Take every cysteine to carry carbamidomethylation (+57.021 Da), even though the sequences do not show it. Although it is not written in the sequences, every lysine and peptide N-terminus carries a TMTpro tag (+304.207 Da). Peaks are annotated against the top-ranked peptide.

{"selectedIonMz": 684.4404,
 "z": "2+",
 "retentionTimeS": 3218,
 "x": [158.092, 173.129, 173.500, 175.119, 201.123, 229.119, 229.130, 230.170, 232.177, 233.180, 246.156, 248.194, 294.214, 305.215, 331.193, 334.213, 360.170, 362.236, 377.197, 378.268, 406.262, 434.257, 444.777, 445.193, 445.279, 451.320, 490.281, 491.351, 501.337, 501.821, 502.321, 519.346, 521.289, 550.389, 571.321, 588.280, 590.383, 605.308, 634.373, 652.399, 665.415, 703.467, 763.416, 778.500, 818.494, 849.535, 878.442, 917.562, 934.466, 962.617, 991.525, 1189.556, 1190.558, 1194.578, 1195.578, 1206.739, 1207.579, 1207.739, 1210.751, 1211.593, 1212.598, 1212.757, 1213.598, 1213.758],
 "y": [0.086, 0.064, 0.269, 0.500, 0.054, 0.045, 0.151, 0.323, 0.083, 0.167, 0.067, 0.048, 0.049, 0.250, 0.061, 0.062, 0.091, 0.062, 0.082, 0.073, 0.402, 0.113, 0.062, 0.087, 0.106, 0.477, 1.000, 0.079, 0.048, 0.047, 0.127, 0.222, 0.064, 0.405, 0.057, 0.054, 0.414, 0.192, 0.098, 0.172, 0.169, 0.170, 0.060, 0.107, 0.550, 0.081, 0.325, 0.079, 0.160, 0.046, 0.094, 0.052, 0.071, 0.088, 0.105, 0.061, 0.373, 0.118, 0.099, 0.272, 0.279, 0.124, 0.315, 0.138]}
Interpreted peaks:
- 305.215: tag ion
- 378.268: a1
- 406.262: b1
- 451.320: y1
- 491.351: a2
- 501.337: b2-H2O
- 519.346: b2
- 550.389: y2
- 590.383: b3
- 665.415: y3
- 703.467: b4
- 778.500: y4
- 818.494: b5
- 849.535: y5
- 917.562: b6
- 962.617: y6
Match: TLALDVK
Confidence: 0.99
Modifications: only the fixed ones; Share of listed intensity explained: 33%; Bonds covered: 6 of 6; Order not shown by the fragments: none

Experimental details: The sample originates from Rattus norvegicus. Sample conditions: material: whole brain. For digestion, trypsin was used. Acquisition: HCD on Orbitrap Fusion.